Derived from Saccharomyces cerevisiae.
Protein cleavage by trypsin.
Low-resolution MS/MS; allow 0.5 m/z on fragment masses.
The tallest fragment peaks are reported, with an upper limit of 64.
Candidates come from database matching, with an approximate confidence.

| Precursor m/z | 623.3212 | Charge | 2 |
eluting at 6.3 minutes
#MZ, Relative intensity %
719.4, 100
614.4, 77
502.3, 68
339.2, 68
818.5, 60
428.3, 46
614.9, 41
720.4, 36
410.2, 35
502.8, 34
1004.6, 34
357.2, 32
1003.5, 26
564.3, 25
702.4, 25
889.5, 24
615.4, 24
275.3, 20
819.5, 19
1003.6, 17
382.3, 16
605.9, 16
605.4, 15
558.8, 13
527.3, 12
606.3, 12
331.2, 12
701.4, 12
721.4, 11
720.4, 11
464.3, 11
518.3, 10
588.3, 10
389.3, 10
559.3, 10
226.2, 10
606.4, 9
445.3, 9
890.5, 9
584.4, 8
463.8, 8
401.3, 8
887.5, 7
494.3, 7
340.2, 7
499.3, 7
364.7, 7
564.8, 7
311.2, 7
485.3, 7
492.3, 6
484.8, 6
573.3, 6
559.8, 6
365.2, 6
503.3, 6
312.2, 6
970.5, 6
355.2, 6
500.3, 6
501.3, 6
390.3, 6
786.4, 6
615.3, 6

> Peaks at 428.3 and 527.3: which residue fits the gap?
A gap of 99.0 fits valine (V), residue mass 99.1.

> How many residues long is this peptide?
Length: 11 residues.

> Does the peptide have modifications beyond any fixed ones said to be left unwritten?
No reportable modification.

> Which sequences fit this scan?
1. EINAVNSENKK (0.99)

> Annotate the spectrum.
226.2: b2-NH3; 275.3: y2; 339.2: b3-H2O; 357.2: b3; 389.3: y3; 428.3: b4; 445.3: y8²⁺; 499.3: a5; 502.3: y9²⁺; 518.3: y4; 527.3: b5; 558.8: y10²⁺; 588.3: y5-NH3; 605.4: y5; 614.4: p-H2O²⁺; 701.4: y6-H2O; 702.4: y6-NH3; 719.4: y6; 720.4: y6 isotope; 818.5: y7; 819.5: y7 isotope; 889.5: y8; 890.5: y8 isotope; 1003.5: y9

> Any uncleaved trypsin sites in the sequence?
The number of missed sites is 1: after K10.

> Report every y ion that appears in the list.
y2, y3, y4, y5, y6, y7, y8, y9 and y10.

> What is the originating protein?
A-factor-processing enzyme (STE23, Q06010), residues 192 to 202.

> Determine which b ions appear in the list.
b3, b4 and b5.